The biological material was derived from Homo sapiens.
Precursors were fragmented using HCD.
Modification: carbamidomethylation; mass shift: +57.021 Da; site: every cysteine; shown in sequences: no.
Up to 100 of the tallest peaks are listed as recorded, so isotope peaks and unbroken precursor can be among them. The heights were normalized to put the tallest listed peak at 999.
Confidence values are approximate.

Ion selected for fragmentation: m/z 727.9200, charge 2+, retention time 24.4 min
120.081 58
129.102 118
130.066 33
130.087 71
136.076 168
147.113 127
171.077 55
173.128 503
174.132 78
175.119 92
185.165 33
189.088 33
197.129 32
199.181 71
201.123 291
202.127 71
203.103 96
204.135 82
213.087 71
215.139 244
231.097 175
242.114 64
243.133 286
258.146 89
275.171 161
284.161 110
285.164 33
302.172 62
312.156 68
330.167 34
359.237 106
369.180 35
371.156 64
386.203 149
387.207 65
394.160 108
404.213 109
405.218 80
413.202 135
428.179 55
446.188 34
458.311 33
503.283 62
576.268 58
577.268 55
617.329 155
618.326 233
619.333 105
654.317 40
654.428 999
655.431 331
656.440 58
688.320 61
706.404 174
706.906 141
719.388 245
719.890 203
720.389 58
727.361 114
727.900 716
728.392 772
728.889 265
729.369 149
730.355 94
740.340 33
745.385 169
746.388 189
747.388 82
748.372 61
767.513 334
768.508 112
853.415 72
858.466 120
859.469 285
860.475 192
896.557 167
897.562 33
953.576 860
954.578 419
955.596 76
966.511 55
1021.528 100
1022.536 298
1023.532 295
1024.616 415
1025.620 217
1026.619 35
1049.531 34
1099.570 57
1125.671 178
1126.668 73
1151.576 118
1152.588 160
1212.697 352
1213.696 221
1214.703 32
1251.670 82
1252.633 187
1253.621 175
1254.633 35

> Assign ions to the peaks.
175.119: y(1) +R, 359.237: y(3) +AI, 458.311: y(4) +V, 654.428: y(6) +PV, 767.513: y(7) +I, 896.557: y(8) +E, 953.576: y(9) +G, 1024.616: y(10) +A, 1125.671: y(11) +T, 1212.697: y(12) +S, 243.133: b(2) +LE, 330.167: b(3) +S, 688.320: b(7), 312.156: b(3)-H2O, 413.202: b(4)-H2O, 215.139: a(2), 302.172: a(3), 171.077: internal ST-H2O, 189.088: internal ST, 197.129: internal PV, 655.431: y(6) isotope, 656.440: y(6) 2nd isotope, 897.562: y(8) isotope, 954.578: y(9) isotope, 1025.620: y(10) isotope, 1026.619: y(10) 2nd isotope, 1126.668: y(11) isotope, 1213.696: y(12) isotope, 1214.703: y(12) 2nd isotope

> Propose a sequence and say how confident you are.
LESTAGEIPVVAIR
Confidence: good